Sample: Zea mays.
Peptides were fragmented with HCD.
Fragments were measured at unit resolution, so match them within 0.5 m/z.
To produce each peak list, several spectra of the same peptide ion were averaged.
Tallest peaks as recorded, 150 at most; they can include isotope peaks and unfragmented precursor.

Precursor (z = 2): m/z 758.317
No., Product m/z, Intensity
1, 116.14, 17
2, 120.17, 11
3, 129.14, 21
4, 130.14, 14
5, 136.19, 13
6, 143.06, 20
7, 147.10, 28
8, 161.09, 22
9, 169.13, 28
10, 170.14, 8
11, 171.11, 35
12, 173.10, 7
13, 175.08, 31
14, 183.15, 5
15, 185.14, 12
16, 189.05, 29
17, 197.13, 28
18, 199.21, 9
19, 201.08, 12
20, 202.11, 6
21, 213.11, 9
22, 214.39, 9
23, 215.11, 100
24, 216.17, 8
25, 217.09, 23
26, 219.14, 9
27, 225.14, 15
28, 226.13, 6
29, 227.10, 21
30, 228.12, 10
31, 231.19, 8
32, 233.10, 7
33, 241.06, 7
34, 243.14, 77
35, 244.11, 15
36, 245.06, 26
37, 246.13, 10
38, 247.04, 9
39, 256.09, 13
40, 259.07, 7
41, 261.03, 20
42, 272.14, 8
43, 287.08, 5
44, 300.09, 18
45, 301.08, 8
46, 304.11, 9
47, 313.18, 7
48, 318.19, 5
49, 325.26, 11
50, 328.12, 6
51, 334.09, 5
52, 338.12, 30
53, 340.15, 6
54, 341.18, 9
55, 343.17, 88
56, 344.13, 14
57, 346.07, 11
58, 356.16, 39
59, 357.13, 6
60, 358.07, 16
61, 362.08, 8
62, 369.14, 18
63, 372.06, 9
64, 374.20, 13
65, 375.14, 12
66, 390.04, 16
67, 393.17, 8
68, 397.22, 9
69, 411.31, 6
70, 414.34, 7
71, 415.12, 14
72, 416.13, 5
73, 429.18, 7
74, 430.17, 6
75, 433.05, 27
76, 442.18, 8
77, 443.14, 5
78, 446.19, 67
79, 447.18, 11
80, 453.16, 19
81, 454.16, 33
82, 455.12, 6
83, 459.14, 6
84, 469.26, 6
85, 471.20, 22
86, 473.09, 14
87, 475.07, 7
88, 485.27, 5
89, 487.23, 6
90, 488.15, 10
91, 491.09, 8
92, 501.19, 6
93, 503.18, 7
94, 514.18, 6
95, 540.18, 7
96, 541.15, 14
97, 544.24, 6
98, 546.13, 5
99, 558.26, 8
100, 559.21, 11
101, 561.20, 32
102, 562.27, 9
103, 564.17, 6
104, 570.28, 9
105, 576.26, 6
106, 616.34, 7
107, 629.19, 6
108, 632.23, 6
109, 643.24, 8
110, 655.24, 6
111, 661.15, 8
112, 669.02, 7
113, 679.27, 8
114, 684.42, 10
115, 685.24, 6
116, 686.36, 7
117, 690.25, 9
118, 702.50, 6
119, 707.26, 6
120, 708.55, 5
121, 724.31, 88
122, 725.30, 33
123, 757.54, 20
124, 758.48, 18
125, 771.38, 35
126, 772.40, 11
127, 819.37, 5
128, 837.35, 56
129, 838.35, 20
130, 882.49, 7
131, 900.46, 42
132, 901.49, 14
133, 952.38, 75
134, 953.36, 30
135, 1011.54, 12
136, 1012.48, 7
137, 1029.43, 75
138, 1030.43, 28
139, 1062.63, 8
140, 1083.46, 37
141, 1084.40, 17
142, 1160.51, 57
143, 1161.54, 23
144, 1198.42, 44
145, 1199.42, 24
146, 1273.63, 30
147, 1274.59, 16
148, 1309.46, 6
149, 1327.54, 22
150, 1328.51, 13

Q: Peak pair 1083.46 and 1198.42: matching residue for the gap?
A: The residue matching the gap of 114.96 is aspartate (D), residue mass 115.03.

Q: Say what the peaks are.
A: 175.08: y1+ +R, 304.11: y2+ +E, 375.14: y3+ +A, 446.19: y4+ +A, 561.20: y5+ +D, 724.31: y6+ +Y, 837.35: y7+ +I, 952.38: y8+ +D, 1083.46: y9+ +M, 1198.42: y10+ +D, 1327.54: y11+ +E, 189.05: b2+ +ST, 318.19: b3+ +E, 433.05: b4+ +D, 564.17: b5+ +M, 679.27: b6+ +D, 287.08: y2-NH3+, 429.18: y4-NH3+, 544.24: y5-NH3+, 707.26: y6-NH3+, 819.37: y7-H2O+, 1309.46: y11-H2O+, 171.11: b2-H2O+, 300.09: b3-H2O+, 415.12: b4-H2O+, 546.13: b5-H2O+, 661.15: b6-H2O+, 161.09: a2+, 447.18: y4+ M+1, 562.27: y5+ M+1, 725.30: y6+ M+1, 838.35: y7+ M+1, 953.36: y8+ M+1, 1084.40: y9+ M+1, 1199.42: y10+ M+1, 1328.51: y11+ M+1

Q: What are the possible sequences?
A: STEDMDIYDAAER
Reliability: 0.99
Could also be: none

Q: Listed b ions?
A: b2, b3, b4, b5 and b6.

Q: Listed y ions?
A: y1, y2, y3, y4, y5, y6, y7, y8, y9, y10 and y11.

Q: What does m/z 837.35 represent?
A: The peak at m/z 837.35 comes from y7+, that is, the last 7 residues (IYDAAER), charge 1+.